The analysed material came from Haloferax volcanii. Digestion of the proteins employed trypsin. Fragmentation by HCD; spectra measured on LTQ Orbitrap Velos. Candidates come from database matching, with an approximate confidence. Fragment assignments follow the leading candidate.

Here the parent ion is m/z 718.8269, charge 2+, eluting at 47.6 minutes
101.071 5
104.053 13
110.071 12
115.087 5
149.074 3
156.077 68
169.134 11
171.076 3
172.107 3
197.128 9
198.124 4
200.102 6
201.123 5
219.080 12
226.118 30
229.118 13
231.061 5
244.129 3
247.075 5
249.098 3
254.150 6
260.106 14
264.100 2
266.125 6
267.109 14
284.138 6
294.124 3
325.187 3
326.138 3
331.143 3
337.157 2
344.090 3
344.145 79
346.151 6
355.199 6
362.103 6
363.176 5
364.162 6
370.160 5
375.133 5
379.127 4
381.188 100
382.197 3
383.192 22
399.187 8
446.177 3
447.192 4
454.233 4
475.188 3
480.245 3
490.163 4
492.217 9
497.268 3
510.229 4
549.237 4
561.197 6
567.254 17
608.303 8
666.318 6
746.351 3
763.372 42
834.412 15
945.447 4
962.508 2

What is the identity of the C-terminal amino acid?
That is histidine (H).

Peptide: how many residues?
Number of residues: 13.

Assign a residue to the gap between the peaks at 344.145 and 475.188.
Gap of 131.043 observed, consistent with residue mass 131.040 for methionine (M).

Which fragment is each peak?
{"156.077": "y(1) +H", "284.138": "y(2) +Q", "381.188": "y(3) +P", "510.229": "y(4) +E", "567.254": "y(5) +G", "666.318": "y(6) +V", "763.372": "y(7) +P", "382.197": "y(7)²⁺", "834.412": "y(8) +A", "229.118": "b(2) +ID", "344.145": "b(3) +D", "475.188": "b(4) +M", "266.125": "y(2)-H2O", "267.109": "y(2)-NH3", "363.176": "y(3)-H2O", "364.162": "y(3)-NH3", "492.217": "y(4)-H2O", "549.237": "y(5)-H2O", "746.351": "y(7)-NH3", "945.447": "y(9)-NH3", "326.138": "b(3)-H2O", "201.123": "a(2)", "447.192": "a(4)", "169.134": "PV-CO internal", "172.107": "QA-CO internal", "197.128": "PV internal", "198.124": "PQ-CO internal", "200.102": "QA internal", "219.080": "DM-CO internal", "226.118": "PQ internal", "231.061": "DD internal", "247.075": "DM internal", "254.150": "PVG internal", "260.106": "MQ internal", "325.187": "APVG internal", "331.143": "MQA internal", "362.103": "DDM internal", "375.133": "DMQ internal", "383.192": "PVGE internal", "480.245": "PVGEP internal", "490.163": "DDMQ internal", "608.303": "PVGEPQ internal", "101.071": "Q immonium", "104.053": "M immonium", "110.071": "H immonium"}

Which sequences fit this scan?
IDDMQAPVGEPQH
Certainty: firm

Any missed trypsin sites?
None.

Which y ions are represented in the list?
y1, y2, y3, y4, y5, y6, y7 and y8.

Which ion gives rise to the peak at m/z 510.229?
The identity of the m/z 510.229 peak is y(4): the last 4 residues (EPQH), charge 1+.